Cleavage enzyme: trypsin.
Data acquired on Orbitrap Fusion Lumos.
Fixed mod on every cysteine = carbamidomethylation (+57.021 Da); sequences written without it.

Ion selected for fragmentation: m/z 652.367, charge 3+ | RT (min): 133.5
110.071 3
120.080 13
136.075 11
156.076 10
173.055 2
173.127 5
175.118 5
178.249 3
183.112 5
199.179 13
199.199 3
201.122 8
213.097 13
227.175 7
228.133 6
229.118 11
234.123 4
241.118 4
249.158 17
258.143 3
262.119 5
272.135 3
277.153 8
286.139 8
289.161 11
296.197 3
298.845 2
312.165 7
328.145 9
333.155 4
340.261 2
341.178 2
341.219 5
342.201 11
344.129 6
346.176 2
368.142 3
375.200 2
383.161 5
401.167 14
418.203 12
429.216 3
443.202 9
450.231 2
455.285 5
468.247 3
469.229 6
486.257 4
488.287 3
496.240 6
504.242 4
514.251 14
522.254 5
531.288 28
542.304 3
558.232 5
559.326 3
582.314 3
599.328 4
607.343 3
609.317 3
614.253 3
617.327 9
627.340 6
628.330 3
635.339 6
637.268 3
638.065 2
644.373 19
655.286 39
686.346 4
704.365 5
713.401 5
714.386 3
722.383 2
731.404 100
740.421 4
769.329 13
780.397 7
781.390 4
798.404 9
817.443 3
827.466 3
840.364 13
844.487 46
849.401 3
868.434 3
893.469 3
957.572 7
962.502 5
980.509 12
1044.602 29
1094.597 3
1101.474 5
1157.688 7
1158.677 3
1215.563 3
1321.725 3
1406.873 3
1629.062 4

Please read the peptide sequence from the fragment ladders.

Given a precursor m/z of 652.367 and a charge of 3+, the neutral mass equals 1954.079 Da.

y series, C-terminal end first, starting from the mass of water plus a proton (19.018):
y1 175.118: +156.100 = R
y2 289.161: +114.043 = N
y3 418.203: +129.042 = E
y4 531.288: +113.085 = L/I
y5 644.373: +113.085 = L/I
y6 731.404: +87.031 = S
y7 844.487: +113.083 = L/I
y8 957.572: +113.085 = L/I
y9 1044.602: +87.030 = S
y10 1157.688: +113.086 = L/I
Last y -> MH+ (whole peptide): 797.40 = a stretch of undetermined residues

b series, reading in from the N-terminus, initial value a proton (1.007):
b2 277.153: +276.146 = maybe L/I + Y; order not shown
b? 522.254: +245.101 = maybe M + N; order not shown
b? 635.339: +113.085 = L/I
b? 798.404: +163.065 = Y

Result: (276.146 Da)(245.101 Da)LYLSLLSLLENR, incomplete where a mass is shown. L is written for L/I.

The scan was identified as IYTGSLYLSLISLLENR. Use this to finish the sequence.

276.146 Da is IY, whose residues add up to 276.147.
245.101 Da is TGS, whose residues add up to 245.101.
Peptide mass: 1954.078 Da (calculated).

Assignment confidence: 99%
Assigned peaks: imm. Y = 136.075, int(SL-CO) = 173.127, y1 = 175.118, int(SL-H2O) = 183.112, int(LI-CO) = 199.179, int(SL) = 201.122, int(LI) = 227.175, a2 = 249.158, int(GSL) = 258.143, y2-NH3 = 272.135, b2 = 277.153, y2 = 289.161, y3 = 418.203, b5-H2O = 504.242, b5 = 522.254, y4 = 531.288, a6 = 607.343, b6-H2O = 617.327, y5-NH3 = 627.340, b6 = 635.339, y5 = 644.373, y6 = 731.404, b7-H2O = 780.397, b7 = 798.404, y7-NH3 = 827.466, y7 = 844.487, b8-H2O = 893.469, y8 = 957.572, b9-H2O = 980.509, y9 = 1044.602, y10 = 1157.688